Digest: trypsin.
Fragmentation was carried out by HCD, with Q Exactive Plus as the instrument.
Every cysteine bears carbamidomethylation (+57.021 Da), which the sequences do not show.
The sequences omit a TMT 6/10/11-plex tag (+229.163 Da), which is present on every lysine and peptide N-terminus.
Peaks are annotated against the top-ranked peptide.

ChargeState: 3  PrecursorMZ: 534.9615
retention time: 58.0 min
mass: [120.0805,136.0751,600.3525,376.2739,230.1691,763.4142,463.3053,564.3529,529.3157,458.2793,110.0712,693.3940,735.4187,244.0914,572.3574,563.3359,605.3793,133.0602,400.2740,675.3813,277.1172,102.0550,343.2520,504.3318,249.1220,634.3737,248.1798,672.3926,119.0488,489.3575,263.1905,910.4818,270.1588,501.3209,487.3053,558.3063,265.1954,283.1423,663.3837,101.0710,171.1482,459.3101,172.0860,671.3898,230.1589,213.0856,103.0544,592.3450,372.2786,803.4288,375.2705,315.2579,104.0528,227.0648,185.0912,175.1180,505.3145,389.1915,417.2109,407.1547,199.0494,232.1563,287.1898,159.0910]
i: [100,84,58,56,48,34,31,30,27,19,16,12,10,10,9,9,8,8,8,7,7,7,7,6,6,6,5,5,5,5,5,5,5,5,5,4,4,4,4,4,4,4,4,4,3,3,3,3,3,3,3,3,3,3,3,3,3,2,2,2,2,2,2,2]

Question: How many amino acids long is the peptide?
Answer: The peptide is 10 residues long.

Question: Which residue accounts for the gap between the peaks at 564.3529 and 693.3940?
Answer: The observed gap, 129.0411, agrees with the residue mass of glutamate (E), 129.0426.

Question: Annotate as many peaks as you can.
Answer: y1 +K (376.2739); y2 +S (463.3053); y2^2 (232.1563); y3 +T (564.3529); y4 +E (693.3940); b1 +I (343.2520); b2 +D (458.2793); b3 +A (529.3157); b4 +A (600.3525); b5 +Y (763.4142); b6 +F (910.4818); y4-18 (675.3813); a1 (315.2579); a3 (501.3209); a4 (572.3574); a5 (735.4187); int. FE-28 (249.1220); int. FE (277.1172); Imm-E (102.0550); Imm-F (120.0805); Imm-Y (136.0751); intact tag (230.1691)

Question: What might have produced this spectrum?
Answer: IDAAYFETSK
Conf.: 0.99

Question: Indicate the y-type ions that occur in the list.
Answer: y1, y2, y3 and y4.

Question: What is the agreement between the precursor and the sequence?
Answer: From the calculated m/z, 534.9642, an error of -5.0 ppm follows.